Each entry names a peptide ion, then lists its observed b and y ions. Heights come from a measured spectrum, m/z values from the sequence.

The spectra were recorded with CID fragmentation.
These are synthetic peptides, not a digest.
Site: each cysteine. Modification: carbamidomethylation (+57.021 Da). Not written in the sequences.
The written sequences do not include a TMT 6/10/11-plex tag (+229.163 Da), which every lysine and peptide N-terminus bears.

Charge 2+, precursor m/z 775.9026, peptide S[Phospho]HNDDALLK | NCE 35
    376.276 45 = y(1)
    397.169 16 = b(1)
    475.184 1 = b(6) 2+
    489.360 25 = y(2)
    531.726 2 = b(7) 2+
    534.227 2 = b(2)
    577.822 5 = y(8) 2+
    588.268 77 = b(8) 2+
    602.444 19 = y(3)
    648.270 14 = b(3)
    673.481 100 = y(4)
    763.297 25 = b(4)
    788.508 60 = y(5)
    878.324 49 = b(5)
    903.535 10 = y(6)
    949.361 6 = b(6)
    1017.578 11 = y(7)
    1062.445 10 = b(7)
    1154.637 34 = y(8)
    1175.530 19 = b(8)

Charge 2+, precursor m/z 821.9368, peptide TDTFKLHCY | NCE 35
    331.218 6 = b(1)
    342.112 6 = y(2)
    446.245 45 = b(2)
    479.171 15 = y(3)
    526.313 18 = b(5) 2+
    547.292 9 = b(3)
    548.794 2 = y(6) 2+
    582.855 23 = b(6) 2+
    592.255 4 = y(4)
    599.318 2 = y(7) 2+
    651.385 100 = b(7) 2+
    656.831 5 = y(8) 2+
    694.361 6 = b(4)
    731.400 70 = b(8) 2+
    949.513 11 = y(5)
    1051.619 18 = b(5)
    1096.581 7 = y(6)
    1164.703 23 = b(6)
    1197.629 43 = y(7)
    1301.762 3 = b(7)
    1312.656 7 = y(8)

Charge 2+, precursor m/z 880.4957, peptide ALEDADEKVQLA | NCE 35
    301.207 6 = b(1)
    331.198 1 = y(3)
    414.291 11 = b(2)
    430.266 3 = y(4)
    458.787 3 = y(6) 2+
    516.300 3 = y(7) 2+
    543.334 13 = b(3)
    551.819 4 = y(8) 2+
    609.332 5 = y(9) 2+
    658.361 48 = b(4)
    665.866 25 = b(8) 2+
    673.854 12 = y(10) 2+
    715.401 37 = b(9) 2+
    729.398 14 = b(5)
    730.396 10 = y(11) 2+
    779.430 100 = b(10) 2+
    787.524 24 = y(5)
    835.972 98 = b(11) 2+
    844.425 82 = b(6)
    916.567 28 = y(6)
    973.468 9 = b(7)
    1031.593 12 = y(7)
    1102.631 32 = y(8)
    1217.657 10 = y(9)
    1330.725 3 = b(8)
    1346.700 6 = y(10)
    1429.794 3 = b(9)
    1459.784 5 = y(11)

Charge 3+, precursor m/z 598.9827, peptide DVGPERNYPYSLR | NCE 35
    175.119 4 = y(1)
    288.203 2 = y(2)
    318.179 3 = y(5) 2+
    345.197 32 = b(1)
    375.235 3 = y(3)
    399.711 1 = y(6) 2+
    442.245 16 = b(6) 2+
    444.266 9 = b(2)
    499.267 16 = b(7) 2+
    501.287 17 = b(3)
    534.783 27 = y(8) 2+
    538.298 5 = y(4)
    580.799 11 = b(8) 2+
    629.325 4 = b(9) 2+
    635.351 31 = y(5)
    647.831 2 = y(10) 2+
    676.341 10 = y(11) 2+
    710.857 11 = b(10) 2+
    725.875 100 = y(12) 2+
    727.382 41 = b(5)
    754.373 24 = b(11) 2+
    798.414 14 = y(6)
    810.915 13 = b(12) 2+
    912.457 11 = y(7)

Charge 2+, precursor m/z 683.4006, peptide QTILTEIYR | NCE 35
    338.182 7 = y(2)
    358.229 37 = b(1)
    451.266 59 = y(3)
    459.276 29 = b(2)
    504.790 2 = y(8) 2+
    572.361 52 = b(3)
    580.309 10 = y(4)
    685.445 10 = b(4)
    786.492 23 = b(5)
    794.441 36 = y(6)
    907.525 31 = y(7)
    915.535 100 = b(6)
    1008.572 79 = y(8)
    1028.619 51 = b(7)
    1191.682 28 = b(8)

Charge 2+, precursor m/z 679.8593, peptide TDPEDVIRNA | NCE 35
    331.218 5 = b(1)
    360.199 1 = y(3)
    446.245 91 = b(2)
    473.283 2 = y(4)
    543.298 1 = b(3)
    572.352 42 = y(5)
    578.314 14 = b(8) 2+
    635.335 12 = b(9) 2+
    672.340 3 = b(4)
    687.378 6 = y(6)
    787.367 39 = b(5)
    886.436 9 = b(6)
    913.474 100 = y(8)
    999.520 4 = b(7)
    1028.501 2 = y(9)

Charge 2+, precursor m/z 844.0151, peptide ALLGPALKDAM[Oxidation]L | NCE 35
    301.207 15 = b(1)
    414.291 26 = b(2)
    527.375 34 = b(3)
    580.831 2 = y(9) 2+
    584.397 22 = b(4)
    611.918 18 = b(8) 2+
    637.373 3 = y(10) 2+
    669.431 100 = b(9) 2+
    681.450 1 = b(5)
    693.915 3 = y(11) 2+
    704.950 27 = b(10) 2+
    752.487 7 = b(6)
    778.468 15 = b(11) 2+
    822.459 34 = y(5)
    865.571 5 = b(7)
    935.543 3 = y(6)
    1006.580 4 = y(7)
    1103.633 17 = y(8)
    1160.655 34 = y(9)
    1222.829 2 = b(8)
    1273.739 9 = y(10)
    1337.856 1 = b(9)
    1386.823 5 = y(11)

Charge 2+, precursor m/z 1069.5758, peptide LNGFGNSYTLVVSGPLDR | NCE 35
    343.254 20 = b(1)
    457.297 26 = b(2)
    500.283 12 = y(4)
    514.319 17 = b(3)
    557.304 28 = y(5)
    610.338 2 = y(11) 2+
    644.336 80 = y(6)
    661.387 37 = b(4)
    718.409 17 = b(5)
    743.405 81 = y(7)
    832.451 43 = b(6)
    842.473 44 = y(8)
    919.484 30 = b(7)
    955.557 29 = y(9)
    1056.605 31 = y(10)
    1082.547 23 = b(8)
    1183.594 34 = b(9)
    1219.668 29 = y(11)
    1296.679 58 = b(10)
    1306.700 34 = y(12)
    1395.747 100 = b(11)
    1420.743 17 = y(13)
    1477.765 67 = y(14)
    1494.815 64 = b(12)
    1581.847 19 = b(13)
    1624.833 18 = y(15)
    1638.869 6 = b(14)
    1681.854 29 = y(16)
    1795.897 41 = y(17)
    1849.006 3 = b(16)
    1964.033 50 = b(17)

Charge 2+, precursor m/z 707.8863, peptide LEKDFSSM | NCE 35
    343.254 5 = b(1)
    472.297 100 = b(2)
    546.329 14 = b(5) 2+
    589.845 22 = b(6) 2+
    633.361 16 = b(7) 2+
    943.476 7 = y(6)
    944.582 4 = b(4)
    1072.518 8 = y(7)

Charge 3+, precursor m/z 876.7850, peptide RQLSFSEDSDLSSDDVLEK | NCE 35
    357.727 1 = b(4) 2+
    359.239 2 = y(4) 2+
    376.276 16 = y(1)
    386.271 3 = b(1)
    431.261 2 = b(5) 2+
    474.266 4 = y(6) 2+
    505.318 18 = y(2)
    514.330 3 = b(2)
    517.782 2 = y(7) 2+
    539.298 7 = b(7) 2+
    561.298 3 = y(8) 2+
    596.812 60 = b(8) 2+
    617.840 2 = y(9) 2+
    618.402 29 = y(3)
    627.414 4 = b(3)
    640.328 5 = b(9) 2+
    675.354 4 = y(10) 2+
    697.841 100 = b(10) 2+
    714.446 2 = b(4)
    717.471 23 = y(4)
    718.870 11 = y(11) 2+
    754.383 24 = b(11) 2+
    776.383 3 = y(12) 2+
    797.899 19 = b(12) 2+
    832.498 31 = y(5)
    840.904 10 = y(13) 2+
    861.514 5 = b(5)
    884.420 1 = y(14) 2+
    898.929 32 = b(14) 2+
    947.525 18 = y(6)
    948.546 8 = b(6)
    956.442 75 = b(15) 2+
    957.955 23 = y(15) 2+
    1001.471 2 = y(16) 2+
    1005.976 31 = b(16) 2+
    1034.557 13 = y(7)
    1062.518 17 = b(17) 2+
    1077.589 3 = b(7)
    1121.589 16 = y(8)
    1127.040 15 = b(18) 2+
    1192.616 7 = b(8)
    1234.673 15 = y(9)
    1279.648 2 = b(9)
    1349.700 2 = y(10)
    1394.675 4 = b(10)
    1436.732 9 = y(11)
    1507.759 1 = b(11)
    1551.759 1 = y(12)
    1594.791 2 = b(12)

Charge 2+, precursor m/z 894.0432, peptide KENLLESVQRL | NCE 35
    416.262 2 = y(3)
    515.330 4 = y(4)
    528.845 5 = b(5) 2+
    587.428 12 = b(1)
    593.366 3 = b(6) 2+
    600.833 8 = y(10) 2+
    602.362 29 = y(5)
    636.882 8 = b(7) 2+
    686.416 4 = b(8) 2+
    716.471 15 = b(2)
    731.405 3 = y(6)
    750.445 11 = b(9) 2+
    828.496 100 = b(10) 2+
    830.514 20 = b(3)
    844.489 6 = y(7)
    943.598 5 = b(4)
    957.573 4 = y(8)
    1056.682 8 = b(5)
    1071.616 13 = y(9)
    1185.724 28 = b(6)
    1200.658 9 = y(10)
    1272.756 3 = b(7)
    1371.825 4 = b(8)
    1499.883 2 = b(9)

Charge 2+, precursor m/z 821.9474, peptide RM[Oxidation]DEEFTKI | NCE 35
    386.271 3 = b(1)
    389.192 3 = b(4) 2+
    489.360 8 = y(2)
    498.284 5 = y(6) 2+
    527.247 3 = b(6) 2+
    533.307 3 = b(2)
    555.798 2 = y(7) 2+
    577.771 3 = b(7) 2+
    590.407 11 = y(3)
    629.315 6 = y(8) 2+
    648.334 48 = b(3)
    737.476 29 = y(4)
    756.400 100 = b(8) 2+
    777.376 60 = b(4)
    866.518 19 = y(5)
    906.419 13 = b(5)
    995.561 48 = y(6)
    1053.487 3 = b(6)
    1110.588 8 = y(7)
    1257.623 8 = y(8)

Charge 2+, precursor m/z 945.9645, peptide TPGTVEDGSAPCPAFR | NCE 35
    331.218 20 = b(1)
    481.729 1 = y(9) 2+
    485.292 2 = b(3)
    490.277 8 = y(4)
    586.340 6 = b(4)
    603.764 3 = y(11) 2+
    650.308 2 = y(5)
    685.408 9 = b(5)
    703.822 2 = y(13) 2+
    747.361 25 = y(6)
    780.859 23 = y(15) 2+
    814.451 14 = b(6)
    818.398 9 = y(7)
    905.430 21 = y(8)
    929.478 62 = b(7)
    962.451 100 = y(9)
    986.499 6 = b(8)
    1073.531 6 = b(9)
    1077.478 16 = y(10)
    1144.568 14 = b(10)
    1206.521 18 = y(11)
    1241.621 1 = b(11)
    1305.589 10 = y(12)
    1401.652 7 = b(12)
    1406.637 3 = y(13)
    1463.658 2 = y(14)
    1560.711 67 = y(15)
    1569.742 3 = b(14)
    1716.810 5 = b(15)